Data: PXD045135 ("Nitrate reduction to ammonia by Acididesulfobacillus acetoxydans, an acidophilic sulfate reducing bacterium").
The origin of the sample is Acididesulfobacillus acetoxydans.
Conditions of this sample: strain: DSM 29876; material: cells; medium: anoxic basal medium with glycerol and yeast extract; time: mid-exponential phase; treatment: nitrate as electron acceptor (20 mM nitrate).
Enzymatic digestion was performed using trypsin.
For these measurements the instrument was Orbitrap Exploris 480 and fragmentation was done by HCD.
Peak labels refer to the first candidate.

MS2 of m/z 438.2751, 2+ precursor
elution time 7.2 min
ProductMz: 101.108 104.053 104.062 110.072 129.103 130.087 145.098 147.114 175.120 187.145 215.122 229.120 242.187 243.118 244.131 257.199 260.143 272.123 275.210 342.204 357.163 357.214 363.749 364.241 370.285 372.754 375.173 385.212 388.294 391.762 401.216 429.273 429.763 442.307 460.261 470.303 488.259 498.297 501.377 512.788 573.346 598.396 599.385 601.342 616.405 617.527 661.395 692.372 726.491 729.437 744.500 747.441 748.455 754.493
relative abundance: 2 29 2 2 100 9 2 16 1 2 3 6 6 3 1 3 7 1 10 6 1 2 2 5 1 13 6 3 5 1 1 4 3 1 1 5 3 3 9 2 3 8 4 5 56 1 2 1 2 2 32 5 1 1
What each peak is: {"101.11": "immonium K", "104.05": "immonium M", "129.10": "y(1)-H2O", "130.09": "y(1)-NH3", "147.11": "y(1)", "229.12": "internal DL", "242.19": "internal LK", "243.12": "b(2)-NH3", "244.13": "internal KD", "257.20": "y(2)-H2O", "260.14": "b(2)", "275.21": "y(2)", "342.20": "internal DLL", "357.16": "b(3)-H2O", "357.21": "internal KDL", "363.75": "y(6)-H2O++", "364.24": "y(6)-NH3++", "370.29": "y(3)-H2O", "372.75": "y(6)++", "375.17": "b(3)", "388.29": "y(3)", "429.27": "parent-H2O++", "429.76": "parent-NH3++", "460.26": "a(4)", "470.30": "internal KDLL", "488.26": "b(4)", "501.38": "y(4)", "573.35": "a(5)", "598.40": "y(5)-H2O", "599.39": "y(5)-NH3", "601.34": "b(5)", "616.41": "y(5)", "726.49": "y(6)-H2O", "729.44": "b(6)", "744.50": "y(6)"}
Ranked matches:
1. MKDLLKK (0.99)
Modified residues: none; Precursor mass error: +5.3 ppm; Intensity explained: 91%; Cleavages seen: 6 of 6; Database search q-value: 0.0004; From protein: Polyhydroxyalkanoate synthesis regulator (DEACI_0844, A0A8S0WEJ7); Protein's organism: Acididesulfobacillus acetoxydans; Order not shown by the fragments: none